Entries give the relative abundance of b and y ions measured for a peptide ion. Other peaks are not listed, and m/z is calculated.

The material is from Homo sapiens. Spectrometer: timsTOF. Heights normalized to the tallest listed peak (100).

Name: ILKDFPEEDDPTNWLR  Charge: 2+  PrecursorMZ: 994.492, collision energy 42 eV
-----
227.175 | 100% b2
470.297 | 25% b4
617.366 | 62% b5
714.419 | 58% b6
786.426 | 83% y6
843.461 | 31% b7
901.453 | 43% y7
1016.480 | 63% y8
1145.522 | 58% y9
1274.565 | 40% y10
1371.618 | 34% y11
1518.686 | 35% y12
-----

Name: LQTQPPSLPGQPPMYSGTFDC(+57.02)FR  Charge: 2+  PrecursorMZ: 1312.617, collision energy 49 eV
-----
242.150 | 50% b2
471.256 | 100% b4
744.313 | 30% y5
865.478 | 32% b8
1147.611 | 58% b11
1477.624 | 34% y12
-----

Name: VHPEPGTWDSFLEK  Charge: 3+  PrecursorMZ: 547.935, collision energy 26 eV
-----
237.135 | 18% b2
276.155 | 12% y2
309.156 | 9% b6^2
312.174 | 6% y5^2
334.187 | 5% b3
359.680 | 9% b7^2
369.687 | 6% y6^2
389.239 | 10% y3
452.719 | 7% b8^2
462.727 | 4% y7^2
463.230 | 31% b4
510.233 | 10% b9^2
513.251 | 6% y8^2
536.308 | 16% y4
553.749 | 3% b10^2
560.283 | 6% b5
590.288 | 11% y10^2
617.304 | 28% b6
623.340 | 64% y5
654.809 | 11% y11^2
703.335 | 8% y12^2
718.352 | 85% b7
738.367 | 100% y6
748.346 | 4% b13^2
771.865 | 10% y13^2
904.431 | 3% b8
924.446 | 53% y7
1019.458 | 4% b9
1025.494 | 6% y8
1082.515 | 6% y9
1106.490 | 3% b10
1179.568 | 4% y10
1253.559 | 4% b11
-----